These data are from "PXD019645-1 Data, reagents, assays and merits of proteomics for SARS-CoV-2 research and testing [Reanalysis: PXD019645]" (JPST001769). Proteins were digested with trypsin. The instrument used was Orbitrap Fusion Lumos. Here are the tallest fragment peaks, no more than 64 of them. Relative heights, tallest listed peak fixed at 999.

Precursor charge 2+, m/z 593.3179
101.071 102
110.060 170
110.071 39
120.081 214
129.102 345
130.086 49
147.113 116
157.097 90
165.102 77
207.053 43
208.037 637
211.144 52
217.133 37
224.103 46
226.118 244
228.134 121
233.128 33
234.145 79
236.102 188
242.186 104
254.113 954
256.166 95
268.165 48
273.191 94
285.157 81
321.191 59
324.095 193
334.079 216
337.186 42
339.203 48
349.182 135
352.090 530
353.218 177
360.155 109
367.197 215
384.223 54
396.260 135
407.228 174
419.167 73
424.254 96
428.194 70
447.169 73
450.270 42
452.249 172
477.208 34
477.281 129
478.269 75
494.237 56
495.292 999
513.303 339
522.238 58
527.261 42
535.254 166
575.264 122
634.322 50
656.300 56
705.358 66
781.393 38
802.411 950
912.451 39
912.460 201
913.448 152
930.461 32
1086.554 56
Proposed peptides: {"VGVQPAVC(cam)VEK": "secure"}
Modifications: carbamidomethylation on C8 | Calculated mass: 1184.6223 Da | Bonds covered: 8 of 10 | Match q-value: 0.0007
Ion assignments: 101.071 (immonium Q), 129.102 (a2), 130.086 (y1-NH3), 147.113 (y1), 157.097 (b2), 256.166 (b3), 268.165 (internal PAV), 285.157 (internal GVQ), 367.197 (b4-NH3), 384.223 (b4), 428.194 (internal PAVC(cam)), 527.261 (internal PAVC(cam)V), 535.254 (y4), 634.322 (y5), 705.358 (y6), 802.411 (y7), 912.460 (y8-H2O), 913.448 (y8-NH3), 930.461 (y8), 1086.554 (y10)